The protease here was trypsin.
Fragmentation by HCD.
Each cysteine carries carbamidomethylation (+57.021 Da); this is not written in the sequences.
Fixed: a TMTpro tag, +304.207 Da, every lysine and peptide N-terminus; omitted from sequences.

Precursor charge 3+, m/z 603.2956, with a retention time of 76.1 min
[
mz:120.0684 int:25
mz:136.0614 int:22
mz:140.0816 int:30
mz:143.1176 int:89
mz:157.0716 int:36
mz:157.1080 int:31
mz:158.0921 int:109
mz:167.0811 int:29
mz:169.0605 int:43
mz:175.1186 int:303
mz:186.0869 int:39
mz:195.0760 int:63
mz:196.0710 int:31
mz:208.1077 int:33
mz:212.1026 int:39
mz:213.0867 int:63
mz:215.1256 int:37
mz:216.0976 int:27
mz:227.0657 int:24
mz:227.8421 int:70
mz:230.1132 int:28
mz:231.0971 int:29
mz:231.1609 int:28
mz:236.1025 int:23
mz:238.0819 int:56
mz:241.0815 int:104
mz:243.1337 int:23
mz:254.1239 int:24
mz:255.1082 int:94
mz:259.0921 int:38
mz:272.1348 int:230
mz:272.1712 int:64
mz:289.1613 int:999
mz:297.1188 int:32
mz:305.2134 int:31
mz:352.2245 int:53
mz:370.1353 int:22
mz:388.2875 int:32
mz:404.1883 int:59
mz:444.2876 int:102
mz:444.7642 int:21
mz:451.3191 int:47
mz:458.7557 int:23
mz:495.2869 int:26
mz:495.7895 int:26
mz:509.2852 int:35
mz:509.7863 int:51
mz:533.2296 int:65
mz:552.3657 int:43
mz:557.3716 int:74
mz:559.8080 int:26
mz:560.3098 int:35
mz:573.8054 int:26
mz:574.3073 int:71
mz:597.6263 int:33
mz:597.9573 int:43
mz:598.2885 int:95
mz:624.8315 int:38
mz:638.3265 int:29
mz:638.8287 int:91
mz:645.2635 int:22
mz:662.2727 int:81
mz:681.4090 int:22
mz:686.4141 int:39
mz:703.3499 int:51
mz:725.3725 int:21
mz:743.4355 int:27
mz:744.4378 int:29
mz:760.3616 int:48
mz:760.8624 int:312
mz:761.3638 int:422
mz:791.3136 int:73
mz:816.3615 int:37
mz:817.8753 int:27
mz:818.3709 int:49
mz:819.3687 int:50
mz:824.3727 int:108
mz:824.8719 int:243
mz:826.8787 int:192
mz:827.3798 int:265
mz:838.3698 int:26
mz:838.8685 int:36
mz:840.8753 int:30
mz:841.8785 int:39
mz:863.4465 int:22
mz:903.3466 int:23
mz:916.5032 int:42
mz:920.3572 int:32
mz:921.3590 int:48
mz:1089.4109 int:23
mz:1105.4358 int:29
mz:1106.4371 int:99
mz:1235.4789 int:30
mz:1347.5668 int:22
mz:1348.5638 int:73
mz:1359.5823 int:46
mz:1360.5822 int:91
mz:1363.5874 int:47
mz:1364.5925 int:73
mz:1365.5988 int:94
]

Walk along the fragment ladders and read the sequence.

Precursor: m/z 603.2956; charge: 3+; neutral mass: 1806.865 Da.

y-ion ladder, read starting at the C-terminus, from H2O plus a proton (19.018):
y1 175.1186: +156.1008 = R
y2 289.1613: +114.0427 = N
y3 404.1883: +115.0270 = D
y4 533.2296: +129.0413 = E
y5 662.2727: +129.0431 = E
y6 791.3136: +129.0409 = E
y7 920.3572: +129.0436 = E
y9 1105.4358: +185.0786 = possibly A + N, or G + Q (order not shown)
y11 1347.5668: +242.1310 = possibly E + L/I (order not shown)
From the last y ion up to MH+: 460.31 = R with the terminal +304.21

Putting the steps together: R{242.1310}{185.0786}EEEEDNR. This is not a full sequence.

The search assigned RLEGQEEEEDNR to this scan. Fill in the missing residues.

LE accounts for the 242.1310 gap (calc. 242.127).
GQ accounts for the 185.0786 gap (calc. 185.080).
Total: 1806.867 Da calculated, 1806.865 Da from the precursor.

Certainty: very strong
Identified fragments:
y1-H2O	157.1080
y1-NH3	158.0921
y1	175.1186
b1++	231.1609
y2-NH3	272.1348
y2	289.1613
intact tag	305.2134
b3++	352.2245
y3	404.1883
b5++	444.7642
b6++	509.2852
y4	533.2296
b2-NH3	557.3716
b7++	573.8054
b8++	638.3265
y5	662.2727
b3-NH3	686.4141
b4-NH3	743.4355
b10++	760.3616
y6	791.3136
y7	920.3572
y9	1105.4358
y11	1347.5668